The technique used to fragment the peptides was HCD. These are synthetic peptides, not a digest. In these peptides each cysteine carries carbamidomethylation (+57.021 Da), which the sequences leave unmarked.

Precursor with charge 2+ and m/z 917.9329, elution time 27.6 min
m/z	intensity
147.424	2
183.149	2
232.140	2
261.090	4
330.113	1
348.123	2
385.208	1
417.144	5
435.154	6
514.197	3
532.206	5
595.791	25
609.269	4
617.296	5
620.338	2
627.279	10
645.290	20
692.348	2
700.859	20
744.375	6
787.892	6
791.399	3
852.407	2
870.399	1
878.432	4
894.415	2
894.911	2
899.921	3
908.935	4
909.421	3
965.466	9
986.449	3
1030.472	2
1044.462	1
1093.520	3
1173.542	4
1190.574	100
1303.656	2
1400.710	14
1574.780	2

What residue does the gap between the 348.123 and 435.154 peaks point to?
Between the peaks lies a gap of 87.031, matching serine (S), for which the residue mass is 87.032.

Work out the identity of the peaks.
ion	m/z
y2 +GR	232.14
y6	620.34
y8 +GN	791.40
y9 +S	878.43
y10 +S	965.47
y11 +Q	1093.52
y12 +P	1190.57
y12²⁺	595.79
y13 +I	1303.66
y14 +P	1400.71
y14²⁺	700.86
y15²⁺ +S	744.38
y16 +S	1574.78
y16²⁺	787.89
y17²⁺ +E	852.41
b2 +ME	261.09
b3 +S	348.12
b4 +S	435.15
b5 +P	532.21
b6 +I	645.29
b8 +PQ	870.40
b10 +SS	1044.46
y12-NH3	1173.54
y14-NH3²⁺	692.35
b3-H2O	330.11
b4-H2O	417.14
b5-H2O	514.20
b6-H2O	627.28
a6	617.30
precursor-H2O²⁺	908.94
precursor-NH3²⁺	909.42
internal SSPI	385.21

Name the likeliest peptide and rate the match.
MESSPIPQSSGNSSTLGR
Confidence: 0.99